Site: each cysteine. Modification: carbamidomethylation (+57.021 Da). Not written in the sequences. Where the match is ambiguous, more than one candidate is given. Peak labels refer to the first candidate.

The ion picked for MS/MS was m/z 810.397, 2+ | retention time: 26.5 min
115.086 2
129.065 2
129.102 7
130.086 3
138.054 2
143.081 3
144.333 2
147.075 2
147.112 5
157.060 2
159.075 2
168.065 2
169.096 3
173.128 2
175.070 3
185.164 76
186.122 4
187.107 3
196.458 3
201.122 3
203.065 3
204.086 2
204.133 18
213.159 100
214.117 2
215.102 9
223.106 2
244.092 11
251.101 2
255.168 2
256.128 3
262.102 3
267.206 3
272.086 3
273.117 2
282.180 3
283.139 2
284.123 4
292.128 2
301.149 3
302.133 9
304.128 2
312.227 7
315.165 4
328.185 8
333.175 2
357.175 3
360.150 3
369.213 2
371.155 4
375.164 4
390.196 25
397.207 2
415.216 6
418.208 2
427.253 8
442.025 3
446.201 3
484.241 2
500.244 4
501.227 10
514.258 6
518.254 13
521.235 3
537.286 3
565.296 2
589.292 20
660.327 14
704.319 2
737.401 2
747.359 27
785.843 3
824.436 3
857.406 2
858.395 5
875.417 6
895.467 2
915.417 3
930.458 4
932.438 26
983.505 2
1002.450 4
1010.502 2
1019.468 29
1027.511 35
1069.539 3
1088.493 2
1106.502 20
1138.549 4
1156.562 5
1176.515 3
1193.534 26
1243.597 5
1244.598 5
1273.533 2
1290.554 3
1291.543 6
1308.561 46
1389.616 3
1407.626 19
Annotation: internal AA-CO = 115.086, y1-H2O = 129.102, y1-NH3 = 130.086, internal AA = 143.081, internal SS-CO = 147.075, y1 = 147.112, internal SS-H2O = 157.060, internal SA = 159.075, internal SS = 175.070, a2 = 185.164, y2-H2O = 186.122, y2-NH3 = 187.107, internal DS = 203.065, y2 = 204.133, b2 = 213.159, internal VD = 215.102, internal GEG = 244.092, internal SSS = 262.102, internal SGQ = 273.117, internal VDS-H2O = 284.123, internal VDS = 302.133, b3 = 312.227, y3-H2O = 315.165, internal LVD = 328.185, y3 = 333.175, internal SSGQ = 360.150, y4 = 390.196, internal LVDS = 415.216, b4 = 427.253, y5-H2O = 500.244, y5-NH3 = 501.227, y5 = 518.254, y6 = 589.292, y7 = 660.327, y15++ = 704.319, y8 = 747.359, y9-H2O = 857.406, y9-NH3 = 858.395, y9 = 875.417, y10-NH3 = 915.417, y10 = 932.438, y11-NH3 = 1002.450, y11 = 1019.468, y12-H2O = 1088.493, y12 = 1106.502, y13-NH3 = 1176.515, y13 = 1193.534, y14-H2O = 1290.554, y14-NH3 = 1291.543, y14 = 1308.561, y15-H2O = 1389.616, y15 = 1407.626
First choice: VLVDSSSGQSAAQGEGK
Confidence: 0.99
Modified residues: none
Calculated mass: 1618.7798 Da
Protein: Cleavage and polyadenylation specificity factor subunit 1 (CPSF1, A0A671UN50)
Precursor neutral mass: 1618.779 Da
Order taken from the database: V1-L2

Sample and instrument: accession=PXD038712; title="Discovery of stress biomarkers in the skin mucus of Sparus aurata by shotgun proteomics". Derived from Sparus aurata. Sample conditions: material: skin mucus; treatment: hypoxia. Proteolysis was carried out with trypsin. For these measurements the instrument was Q Exactive.